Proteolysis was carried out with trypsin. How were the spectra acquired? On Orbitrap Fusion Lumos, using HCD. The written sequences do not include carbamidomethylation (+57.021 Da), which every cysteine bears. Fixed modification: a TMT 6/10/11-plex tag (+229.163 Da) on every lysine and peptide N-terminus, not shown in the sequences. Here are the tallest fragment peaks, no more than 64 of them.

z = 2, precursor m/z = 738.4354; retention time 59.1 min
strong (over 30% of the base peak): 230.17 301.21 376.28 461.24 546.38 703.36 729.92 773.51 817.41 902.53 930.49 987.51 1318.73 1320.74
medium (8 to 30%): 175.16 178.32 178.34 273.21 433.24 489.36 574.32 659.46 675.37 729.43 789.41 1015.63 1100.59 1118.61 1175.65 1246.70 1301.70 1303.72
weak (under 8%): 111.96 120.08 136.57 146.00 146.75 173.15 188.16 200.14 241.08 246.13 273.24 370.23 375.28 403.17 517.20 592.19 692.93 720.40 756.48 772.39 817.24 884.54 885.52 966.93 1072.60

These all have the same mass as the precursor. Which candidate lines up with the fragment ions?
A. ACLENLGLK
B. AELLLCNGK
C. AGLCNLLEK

ACLENLGLK, listed as A.

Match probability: 0.99
Labelled peaks:
376.28  y1
489.36  y2
546.38  y3
659.46  y4
773.51  y5
1015.63  y7
1175.65  y8
301.21  b1
461.24  b2
574.32  b3
703.36  b4
817.41  b5
930.49  b6
987.51  b7
1100.59  b8
756.48  y5-NH3
884.54  y6-H2O
885.52  y6-NH3
273.21  a1
433.24  a2
675.37  a4
789.41  a5
1072.60  a8
729.43  p-H2O++
729.92  p-NH3++
403.17  internal CLE
230.17  intact tag